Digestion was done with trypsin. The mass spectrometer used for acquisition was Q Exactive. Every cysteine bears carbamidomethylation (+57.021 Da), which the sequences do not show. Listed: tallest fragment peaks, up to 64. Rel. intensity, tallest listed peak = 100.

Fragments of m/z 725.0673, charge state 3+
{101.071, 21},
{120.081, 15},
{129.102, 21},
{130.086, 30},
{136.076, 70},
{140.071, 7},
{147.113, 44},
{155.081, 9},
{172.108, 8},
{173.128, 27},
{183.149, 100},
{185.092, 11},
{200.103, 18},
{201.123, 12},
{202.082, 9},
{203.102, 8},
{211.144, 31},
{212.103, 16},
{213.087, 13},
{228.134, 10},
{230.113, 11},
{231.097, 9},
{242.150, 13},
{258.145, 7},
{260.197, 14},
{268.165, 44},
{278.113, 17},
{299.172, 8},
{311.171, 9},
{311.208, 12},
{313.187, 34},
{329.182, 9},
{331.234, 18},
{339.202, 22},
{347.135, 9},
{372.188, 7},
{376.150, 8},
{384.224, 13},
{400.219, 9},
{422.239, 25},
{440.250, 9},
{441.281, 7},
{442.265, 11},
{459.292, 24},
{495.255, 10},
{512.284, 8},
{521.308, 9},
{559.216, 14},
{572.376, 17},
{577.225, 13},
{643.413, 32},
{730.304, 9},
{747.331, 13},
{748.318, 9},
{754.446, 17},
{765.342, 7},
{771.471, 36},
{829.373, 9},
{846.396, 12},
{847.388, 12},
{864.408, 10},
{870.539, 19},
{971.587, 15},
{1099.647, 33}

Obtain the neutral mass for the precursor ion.
First m/z − 1.00728, then × 3: 2172.180 Da.

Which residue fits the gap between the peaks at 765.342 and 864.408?
The spacing of 99.066 matches valine (V), whose residue mass is 99.068.

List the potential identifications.
  ETYNSLGVPIGATVQAIQAIK, confident

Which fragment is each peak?
* 101.071 = immonium Q
* 129.102 = y1-H2O
* 130.086 = y1-NH3
* 136.076 = immonium Y
* 147.113 = y1
* 172.108 = QA-CO internal
* 173.128 = SL-CO internal
* 183.149 = PI-CO internal
* 200.103 = QA internal
* 201.123 = SL internal
* 202.082 = NS internal
* 203.102 = a2
* 211.144 = PI internal
* 212.103 = GAT-H2O internal
* 213.087 = b2-H2O
* 228.134 = VQ internal
* 230.113 = GAT internal
* 231.097 = b2
* 242.150 = IQ internal
* 258.145 = SLG internal
* 260.197 = y2
* 268.165 = PIG internal
* 278.113 = YN internal
* 299.172 = VQA internal
* 311.171 = TVQ-H2O internal
* 313.187 = QAI internal
* 329.182 = TVQ internal
* 331.234 = y3
* 339.202 = PIGA internal
* 372.188 = NSLG internal
* 376.150 = b3-H2O
* 384.224 = AIQA internal
* 400.219 = ATVQ internal
* 440.250 = PIGAT internal
* 441.281 = y4-H2O
* 442.265 = y4-NH3
* 459.292 = y4
* 572.376 = y5
* 577.225 = b5-H2O
* 643.413 = y6
* 747.331 = b7-H2O
* 748.318 = b7-NH3
* 754.446 = y7-NH3
* 765.342 = b7
* 771.471 = y7
* 846.396 = b8-H2O
* 847.388 = b8-NH3
* 864.408 = b8
* 870.539 = y8
* 971.587 = y9
* 1099.647 = y11

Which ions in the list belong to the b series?
b2, b7 and b8.

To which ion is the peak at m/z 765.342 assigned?
m/z 765.342, ion b7, the first 7 residues (ETYNSLG), charge 1+.

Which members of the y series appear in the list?
y1, y2, y3, y4, y5, y6, y7, y8, y9 and y11.

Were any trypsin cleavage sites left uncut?
No missed cleavages.